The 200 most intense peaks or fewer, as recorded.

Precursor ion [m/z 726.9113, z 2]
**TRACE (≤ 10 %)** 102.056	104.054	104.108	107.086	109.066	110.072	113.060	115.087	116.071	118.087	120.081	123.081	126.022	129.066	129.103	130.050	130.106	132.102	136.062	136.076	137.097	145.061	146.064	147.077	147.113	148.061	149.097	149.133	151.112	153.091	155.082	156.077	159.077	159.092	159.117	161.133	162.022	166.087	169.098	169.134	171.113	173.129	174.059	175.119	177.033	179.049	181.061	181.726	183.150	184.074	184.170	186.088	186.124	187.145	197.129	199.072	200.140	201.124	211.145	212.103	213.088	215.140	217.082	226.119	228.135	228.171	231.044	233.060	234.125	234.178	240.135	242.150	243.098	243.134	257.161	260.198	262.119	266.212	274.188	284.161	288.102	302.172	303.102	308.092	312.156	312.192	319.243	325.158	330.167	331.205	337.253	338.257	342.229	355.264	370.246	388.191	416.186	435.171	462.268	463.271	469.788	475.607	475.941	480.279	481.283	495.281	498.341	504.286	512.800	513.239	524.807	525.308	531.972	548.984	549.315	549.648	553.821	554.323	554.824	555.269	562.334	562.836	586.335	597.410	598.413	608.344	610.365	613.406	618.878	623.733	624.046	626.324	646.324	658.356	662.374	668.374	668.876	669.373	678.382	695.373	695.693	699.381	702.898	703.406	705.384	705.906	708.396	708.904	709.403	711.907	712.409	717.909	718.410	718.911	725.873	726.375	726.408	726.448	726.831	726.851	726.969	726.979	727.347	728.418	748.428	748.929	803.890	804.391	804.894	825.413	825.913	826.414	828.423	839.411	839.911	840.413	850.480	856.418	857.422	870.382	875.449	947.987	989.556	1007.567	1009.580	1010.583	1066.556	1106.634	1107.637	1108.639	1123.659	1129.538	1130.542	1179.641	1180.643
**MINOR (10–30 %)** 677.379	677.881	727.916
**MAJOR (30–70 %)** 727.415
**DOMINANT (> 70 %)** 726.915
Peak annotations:
118.087	y1 +V
274.188	y2 +R
597.410	y5 +PLL
1123.659	y10
562.334	y10++
618.878	y11++ +L
130.050	b1 +(ac)-S
217.082	b2 +S
330.167	b3 +L
856.418	b8
1066.556	b10 +PL
1179.641	b11 +L
668.374	b12++ +R
257.161	y2-NH3
370.246	y3-NH3
1009.580	y9-NH3
1106.634	y10-NH3
553.821	y10-NH3++
610.365	y11-NH3++
199.072	b2-H2O
312.156	b3-H2O
102.056	a1
302.172	a3
828.423	a8
717.909	parent-H2O++
726.915	parent++
554.323	y10-NH3++ isotope
554.824	y10-NH3++ 2nd isotope
562.836	y10++ isotope
598.413	y5 isotope
668.876	b12++ isotope
669.373	b12++ 2nd isotope
718.410	parent-H2O++ isotope
718.911	parent-H2O++ 2nd isotope
857.422	b8 isotope
1010.583	y9-NH3 isotope
1107.637	y10-NH3 isotope
1108.639	y10-NH3 2nd isotope
1180.643	b11 isotope
Proposed peptides: {"(ac)-SSLPGSREPLLRV": "99%"}
Mods: acetylation on the N-terminus | Molecular formula: C63H109N19O20 | Calculated mass: 1451.8096 Da | Precursor mass error: -1.1 ppm | Matched intensity: 42% | Backbone bonds with an ion: 7 of 12 | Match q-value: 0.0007 | Protein: N-acyl-aromatic-L-amino acid amidohydrolase (carboxylate-forming) (Acy3, Q91XE4) | Organism: Mus musculus | Measured neutral mass: 1451.808 Da | Residues whose order the peaks leave open: P4-E8, P9-L10

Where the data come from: The sample was obtained from Mus musculus. No enzymatic digestion preceded the measurement of these peptides. Precursor fragmentation: HCD.